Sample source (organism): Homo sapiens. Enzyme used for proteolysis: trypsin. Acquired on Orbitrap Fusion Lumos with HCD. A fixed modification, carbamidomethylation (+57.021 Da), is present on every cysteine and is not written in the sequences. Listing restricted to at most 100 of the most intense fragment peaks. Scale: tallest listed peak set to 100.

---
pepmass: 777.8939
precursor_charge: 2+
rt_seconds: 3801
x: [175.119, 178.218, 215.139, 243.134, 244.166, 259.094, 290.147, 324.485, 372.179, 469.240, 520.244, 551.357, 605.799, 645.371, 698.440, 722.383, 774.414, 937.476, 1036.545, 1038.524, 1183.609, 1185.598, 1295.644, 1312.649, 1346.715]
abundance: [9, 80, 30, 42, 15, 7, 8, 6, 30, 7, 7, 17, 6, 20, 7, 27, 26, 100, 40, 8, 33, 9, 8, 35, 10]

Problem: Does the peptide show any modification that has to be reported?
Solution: Yes; a diglycine remnant of ubiquitin on K8.

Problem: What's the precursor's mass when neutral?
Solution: A neutral mass of 1553.773 Da follows from (m/z − 1.00728) × 2.

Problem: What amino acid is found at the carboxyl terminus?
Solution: That is arginine (R).

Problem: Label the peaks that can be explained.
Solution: 937.476 is y6, 243.134 is b2, 1036.545 is y7, 1312.649 is y9, 1183.609 is y8, 372.179 is b3, 215.139 is a2, 774.414 is y5, 645.371 is y4, 175.119 is y1, 1295.644 is y9-NH3, 290.147 is y2, 259.094 is EE internal, 469.240 is y6^2+

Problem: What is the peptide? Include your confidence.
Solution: {"IEEFVYEK[+114.0429]LDR": "almost certain, 99%"}

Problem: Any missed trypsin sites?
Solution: The peptide contains none.

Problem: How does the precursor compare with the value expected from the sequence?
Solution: That is an error of +0.4 ppm, since the calculated m/z is 777.8936.

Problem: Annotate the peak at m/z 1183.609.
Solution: The identity of the m/z 1183.609 peak is y8: the last 8 residues (FVYEKLDR), charge 1+.